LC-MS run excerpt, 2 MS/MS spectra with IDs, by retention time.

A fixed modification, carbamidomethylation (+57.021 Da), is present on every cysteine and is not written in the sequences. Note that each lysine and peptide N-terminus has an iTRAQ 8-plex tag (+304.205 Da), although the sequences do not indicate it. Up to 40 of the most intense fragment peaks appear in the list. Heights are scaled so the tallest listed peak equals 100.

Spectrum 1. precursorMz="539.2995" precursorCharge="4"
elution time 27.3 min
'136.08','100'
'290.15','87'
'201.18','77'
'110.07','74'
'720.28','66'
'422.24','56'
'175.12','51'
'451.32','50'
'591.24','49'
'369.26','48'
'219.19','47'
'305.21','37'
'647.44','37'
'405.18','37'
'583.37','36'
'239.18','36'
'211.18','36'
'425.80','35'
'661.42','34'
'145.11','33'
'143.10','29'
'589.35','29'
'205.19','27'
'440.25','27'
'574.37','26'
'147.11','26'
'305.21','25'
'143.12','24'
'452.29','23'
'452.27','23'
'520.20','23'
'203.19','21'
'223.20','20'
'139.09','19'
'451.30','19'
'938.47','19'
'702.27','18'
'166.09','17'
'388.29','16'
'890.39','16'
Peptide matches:
  KILDSVGIEADDDR	0.99
From protein: Large ribosomal subunit protein P2 (RPLP2, A0ABI7W5F3)
Residues: 25-38
Fragment assignments: 175.12 -> y1 | 290.15 -> y2 | 305.21 -> whole tag | 369.26 -> b1++ | 405.18 -> y3 | 425.80 -> b2++ | 520.20 -> y4 | 574.37 -> b5-H2O++ | 583.37 -> b5++ | 591.24 -> y5 | 661.42 -> b7++ | 702.27 -> y6-H2O | 720.28 -> y6 | 890.39 -> y8

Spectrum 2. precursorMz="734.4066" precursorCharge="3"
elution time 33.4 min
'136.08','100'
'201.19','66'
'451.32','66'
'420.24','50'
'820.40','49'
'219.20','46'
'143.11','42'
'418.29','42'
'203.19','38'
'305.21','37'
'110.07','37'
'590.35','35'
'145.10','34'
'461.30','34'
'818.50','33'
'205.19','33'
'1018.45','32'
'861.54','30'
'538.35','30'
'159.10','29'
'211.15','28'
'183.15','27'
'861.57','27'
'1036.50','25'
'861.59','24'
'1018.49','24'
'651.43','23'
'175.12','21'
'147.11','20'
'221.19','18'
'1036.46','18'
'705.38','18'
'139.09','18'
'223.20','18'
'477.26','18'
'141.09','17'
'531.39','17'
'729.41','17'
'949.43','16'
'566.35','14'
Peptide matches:
  LLSAEFLEQHYDK	0.99
From protein: Calcium binding protein 39 (CAB39, A0ABI7ZL62)
Residues: 224-236
Fragment assignments: 110.07 -> immonium H | 136.08 -> immonium Y | 305.21 -> whole tag | 451.32 -> y1 | 531.39 -> b2 | 566.35 -> y2 | 729.41 -> y3 | 818.50 -> b5

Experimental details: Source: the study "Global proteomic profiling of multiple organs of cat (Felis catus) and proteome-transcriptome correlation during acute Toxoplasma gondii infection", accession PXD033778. Sample source (organism): Felis catus. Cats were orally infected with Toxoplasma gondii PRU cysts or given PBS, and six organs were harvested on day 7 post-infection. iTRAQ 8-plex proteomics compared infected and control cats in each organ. Sample details: time: 7 days post-infection. Proteins were digested with trypsin. Spectra were acquired on TripleTOF 5600.